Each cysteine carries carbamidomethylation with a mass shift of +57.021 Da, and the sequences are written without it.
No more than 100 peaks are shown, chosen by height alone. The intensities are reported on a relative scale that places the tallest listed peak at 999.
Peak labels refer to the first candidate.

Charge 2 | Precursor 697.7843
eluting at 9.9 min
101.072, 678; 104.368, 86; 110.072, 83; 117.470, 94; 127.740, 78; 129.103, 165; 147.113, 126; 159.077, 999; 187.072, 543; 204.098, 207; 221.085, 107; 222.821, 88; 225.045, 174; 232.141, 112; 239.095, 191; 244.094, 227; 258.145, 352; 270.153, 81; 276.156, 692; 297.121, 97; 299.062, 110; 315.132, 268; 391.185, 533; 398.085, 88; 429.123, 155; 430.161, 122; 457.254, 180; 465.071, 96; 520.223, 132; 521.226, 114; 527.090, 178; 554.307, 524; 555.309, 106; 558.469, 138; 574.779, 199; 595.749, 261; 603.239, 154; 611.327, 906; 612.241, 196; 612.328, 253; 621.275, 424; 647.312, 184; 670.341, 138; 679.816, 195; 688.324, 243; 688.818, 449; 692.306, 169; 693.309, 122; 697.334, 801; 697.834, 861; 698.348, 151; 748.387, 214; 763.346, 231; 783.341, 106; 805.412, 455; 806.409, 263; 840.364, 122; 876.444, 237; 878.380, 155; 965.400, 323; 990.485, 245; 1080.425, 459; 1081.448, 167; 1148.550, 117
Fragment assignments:
147.113	y1 +K
276.156	y2 +E
391.185	y3 +N[Deamidated]
520.223	y4 +E
621.275	y5 +T
692.306	y6 +A
763.346	y7 +A
878.380	y8 +D
965.400	y9 +S
1080.425	y10 +D
187.072	b2 +DA
315.132	b3 +Q
430.161	b4 +D
129.103	y1-H2O
258.145	y2-H2O
595.749	y11-H2O++
297.121	b3-H2O
159.077	a2
244.094	QD internal
101.072	Q immonium
693.309	y6 13C
Peptide call: DAQDSDAATEN[Deamidated]EK, probability 99%
Mods: deamidation on N11
Monoisotopic mass: 1393.5481 Da
Mass error: +4.3 ppm
Matched intensity: 42%
Bonds covered: 11 of 12
Protein match: DHHA2 domain-containing protein (FUG_LOCUS89272, A0A4E9DNE1)
Location: 177-189
Species: Gibberella zeae
Order taken from the database: D1-A2

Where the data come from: Organism(s): Fusarium graminearum. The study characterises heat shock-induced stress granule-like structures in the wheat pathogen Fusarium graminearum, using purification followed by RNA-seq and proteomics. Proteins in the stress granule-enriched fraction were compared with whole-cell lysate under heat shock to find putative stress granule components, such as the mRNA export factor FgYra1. The sample: extract: stress granule-enriched fraction. enzyme=trypsin. The experiment used Q Exactive as its mass spectrometer.